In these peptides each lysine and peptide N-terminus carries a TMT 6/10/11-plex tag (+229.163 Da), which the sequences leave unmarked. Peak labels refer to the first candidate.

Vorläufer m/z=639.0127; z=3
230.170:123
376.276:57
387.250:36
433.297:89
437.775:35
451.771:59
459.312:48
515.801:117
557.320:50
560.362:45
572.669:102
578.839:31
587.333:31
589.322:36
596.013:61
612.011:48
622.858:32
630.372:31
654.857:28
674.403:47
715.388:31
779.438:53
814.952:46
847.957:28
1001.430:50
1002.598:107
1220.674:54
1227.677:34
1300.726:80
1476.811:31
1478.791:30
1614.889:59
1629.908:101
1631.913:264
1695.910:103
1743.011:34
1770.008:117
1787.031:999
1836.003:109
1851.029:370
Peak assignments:
  230.170 tag ion
  515.801 b5++
  451.771 b4++
  376.276 y1+
  459.312 y2-CH4SO+
  674.403 y4-CH4SO+
  560.362 y3-CH4SO+
  387.250 b3++
  589.322 b6++
  1227.677 b7-CH4SO+
Best hit: GKEEQM(+15.99)NTM(+15.99)K
Confidence in the match: 0.90
Chemical formula: C71[13C]12H142N17[15N]3O26S2
Precursor mass error: +0.2 ppm
Backbone bonds with an ion: 5 of 9
Precursor neutral mass: 1914.016 Da
Residues the ladder does not order: G1-E3, N7-M9

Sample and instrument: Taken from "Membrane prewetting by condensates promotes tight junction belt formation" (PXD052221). organism=Canis lupus familiaris. Proteolytic enzyme: trypsin. Recorded on Orbitrap Fusion Lumos.